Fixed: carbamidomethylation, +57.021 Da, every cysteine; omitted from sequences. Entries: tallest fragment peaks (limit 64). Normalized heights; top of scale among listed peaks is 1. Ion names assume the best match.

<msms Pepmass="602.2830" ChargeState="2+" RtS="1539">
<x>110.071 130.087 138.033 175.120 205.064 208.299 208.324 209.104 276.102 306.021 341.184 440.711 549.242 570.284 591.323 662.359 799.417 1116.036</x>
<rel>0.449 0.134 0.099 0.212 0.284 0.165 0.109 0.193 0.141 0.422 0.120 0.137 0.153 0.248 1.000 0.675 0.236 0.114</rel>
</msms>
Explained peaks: y1 +R (175.120); y5 (591.323); y6 +A (662.359); y7 +H (799.417); b2 +GM[Oxidation] (205.064); b3 +A (276.102); b6-CH4SO (549.242); p-CH4SO++ (570.284); int. HA (209.104); int. APAT (341.184); immonium H (110.071)
Sequences that fit:
1. GM[Oxidation]AEHAPATFR [99%]
Modified residues: oxidation on M2
Elemental formula: C51H78N16O16S
Precursor error: +1.0 ppm
Intensity explained: 76%
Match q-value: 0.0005

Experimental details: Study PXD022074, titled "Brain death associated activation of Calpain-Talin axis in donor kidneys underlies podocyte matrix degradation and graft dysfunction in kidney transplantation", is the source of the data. Biological source: Homo sapiens. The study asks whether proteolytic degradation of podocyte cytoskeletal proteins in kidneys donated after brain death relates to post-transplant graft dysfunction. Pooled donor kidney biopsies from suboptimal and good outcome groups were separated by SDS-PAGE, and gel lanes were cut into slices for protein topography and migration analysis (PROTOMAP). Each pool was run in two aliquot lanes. Sample details: run type: fraction series; material: kidney cortex biopsy, pooled; fraction: gel slice 01. Enzymatic digestion was performed using trypsin. For these measurements the instrument was Q Exactive HF.